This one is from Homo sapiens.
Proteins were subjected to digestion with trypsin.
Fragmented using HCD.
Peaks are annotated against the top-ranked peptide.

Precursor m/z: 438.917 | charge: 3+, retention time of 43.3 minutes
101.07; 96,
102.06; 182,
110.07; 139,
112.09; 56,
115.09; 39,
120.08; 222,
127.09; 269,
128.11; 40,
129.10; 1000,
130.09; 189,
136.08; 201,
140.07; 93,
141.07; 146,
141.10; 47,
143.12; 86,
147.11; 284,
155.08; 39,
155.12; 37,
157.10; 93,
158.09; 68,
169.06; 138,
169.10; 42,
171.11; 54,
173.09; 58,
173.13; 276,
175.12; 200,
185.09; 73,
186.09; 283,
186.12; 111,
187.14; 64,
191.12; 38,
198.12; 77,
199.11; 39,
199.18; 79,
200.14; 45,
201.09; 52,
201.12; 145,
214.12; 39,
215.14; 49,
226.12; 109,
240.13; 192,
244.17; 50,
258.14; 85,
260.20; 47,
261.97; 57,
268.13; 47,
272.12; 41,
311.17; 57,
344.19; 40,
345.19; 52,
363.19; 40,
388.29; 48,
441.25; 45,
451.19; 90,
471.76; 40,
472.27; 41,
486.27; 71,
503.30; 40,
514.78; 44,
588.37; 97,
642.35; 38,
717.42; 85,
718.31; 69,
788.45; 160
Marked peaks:
y1: 147.11
y2: 260.20
y3: 388.29
y5: 588.37
y6: 717.42
y7: 788.45
y1-H2O: 129.10
y1-NH3: 130.09
Imm-E: 102.06
Peptide: (carb)-ANVAKAEAEKIK, probable, 85% or ANVAK(carb)AEAEKIK, unlikely, 5%
The site of the modification is ambiguous.
Theoretical neutral mass: 1313.7303 Da
From protein: Large ribosomal subunit protein bL12m (MRPL12, P52815)
Protein's organism: Homo sapiens
Observed mass: 1313.729 Da